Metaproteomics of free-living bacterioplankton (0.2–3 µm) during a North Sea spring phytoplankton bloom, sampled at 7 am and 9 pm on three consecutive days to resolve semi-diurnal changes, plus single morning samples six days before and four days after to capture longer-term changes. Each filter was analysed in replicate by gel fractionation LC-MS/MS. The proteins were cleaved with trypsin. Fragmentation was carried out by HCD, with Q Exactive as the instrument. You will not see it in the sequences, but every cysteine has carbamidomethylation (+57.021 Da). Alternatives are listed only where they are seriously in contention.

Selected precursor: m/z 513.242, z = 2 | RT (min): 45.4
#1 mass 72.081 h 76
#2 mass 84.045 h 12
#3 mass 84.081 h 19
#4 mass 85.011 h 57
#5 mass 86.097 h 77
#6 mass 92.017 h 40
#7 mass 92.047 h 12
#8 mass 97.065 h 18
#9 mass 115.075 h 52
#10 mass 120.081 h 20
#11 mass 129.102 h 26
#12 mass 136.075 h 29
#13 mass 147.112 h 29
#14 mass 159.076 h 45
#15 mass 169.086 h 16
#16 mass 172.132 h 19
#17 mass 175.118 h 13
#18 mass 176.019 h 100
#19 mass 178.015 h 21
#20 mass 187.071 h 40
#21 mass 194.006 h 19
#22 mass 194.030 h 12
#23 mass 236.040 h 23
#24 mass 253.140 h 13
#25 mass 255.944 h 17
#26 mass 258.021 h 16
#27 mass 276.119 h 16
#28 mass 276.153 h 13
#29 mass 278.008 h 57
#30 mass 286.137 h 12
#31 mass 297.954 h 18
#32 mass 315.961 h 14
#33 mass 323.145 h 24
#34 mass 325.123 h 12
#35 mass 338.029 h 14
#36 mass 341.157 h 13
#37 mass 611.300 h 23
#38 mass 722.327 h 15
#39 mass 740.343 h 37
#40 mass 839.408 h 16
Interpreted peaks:
| m/z | ion |
|---|---|
| 147.112 | y1 +K |
| 276.153 | y2 +E |
| 611.300 | y5 +TSF |
| 740.343 | y6 +E |
| 839.408 | y7 +V |
| 187.071 | b2 +DA |
| 286.137 | b3 +V |
| 129.102 | y1-18 |
| 722.327 | y6-18 |
| 159.076 | a2 |
| 72.081 | immonium V |
| 84.045 | immonium E-18 |
| 84.081 | immonium K-17 |
| 120.081 | immonium F |
Best candidate: DAVETSFEK
Certainty: 0.95
Modified residues: none; Monoisotopic mass: 1024.4713 Da; Explained intensity: 35%; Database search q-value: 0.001; Precursor neutral mass: 1024.469 Da; Order not shown by the fragments: D1-A2, T5-F7